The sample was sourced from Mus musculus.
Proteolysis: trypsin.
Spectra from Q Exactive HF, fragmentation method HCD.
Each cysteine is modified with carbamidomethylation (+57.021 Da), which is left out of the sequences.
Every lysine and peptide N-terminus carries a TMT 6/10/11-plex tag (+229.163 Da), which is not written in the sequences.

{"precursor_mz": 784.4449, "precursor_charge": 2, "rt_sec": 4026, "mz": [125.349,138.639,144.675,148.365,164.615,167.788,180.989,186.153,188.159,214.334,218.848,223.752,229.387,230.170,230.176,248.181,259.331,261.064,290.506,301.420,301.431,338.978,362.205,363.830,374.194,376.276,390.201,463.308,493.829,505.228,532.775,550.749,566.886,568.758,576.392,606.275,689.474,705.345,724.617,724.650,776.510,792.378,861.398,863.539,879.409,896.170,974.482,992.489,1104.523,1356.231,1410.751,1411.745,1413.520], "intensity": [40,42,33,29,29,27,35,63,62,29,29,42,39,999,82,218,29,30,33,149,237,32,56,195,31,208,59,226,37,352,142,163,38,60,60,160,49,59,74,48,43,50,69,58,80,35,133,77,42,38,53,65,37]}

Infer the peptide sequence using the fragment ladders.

In neutral form, the 2+ precursor at m/z 784.4449 has a mass of 1566.875 Da.

Start at 19.018 (water plus a proton) and follow the y series from the C-terminus:
y1 376.276: +357.258 = K(+229.16)
y2 463.308: +87.032 = S
y3 576.392: +113.084 = L/I
y4 689.474: +113.082 = L/I
y5 776.510: +87.036 = S
y6 863.539: +87.029 = S
From: last y ion; to: whole peptide (MH+); difference: 704.34 = residues left unassigned

b fragments, read from the N-terminus, starting with one proton (1.007):
b1 390.201: +389.194 = C(+57.02) with the terminal +229.16
b2 505.228: +115.027 = D
b3 606.275: +101.047 = T
b4 705.345: +99.070 = V
b5 792.378: +87.033 = S
b6 879.409: +87.031 = S
b7 992.489: +113.080 = L/I
The gap from the last b ion to the whole peptide (MH+, less water) is 557.38, which corresponds to residues left unassigned

The match is CDTVSSLISK (calculated mass 1566.869 Da). Note that the steps do not separate L from I.

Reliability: 0.99
Explained peaks: 230.170 [cleaved tag], 362.205 [a1], 376.276 [y1], 390.201 [b1], 463.308 [y2], 505.228 [b2], 576.392 [y3], 606.275 [b3], 689.474 [y4], 705.345 [b4], 776.510 [y5], 792.378 [b5], 861.398 [b6-H2O], 863.539 [y6], 879.409 [b6], 974.482 [b7-H2O], 992.489 [b7]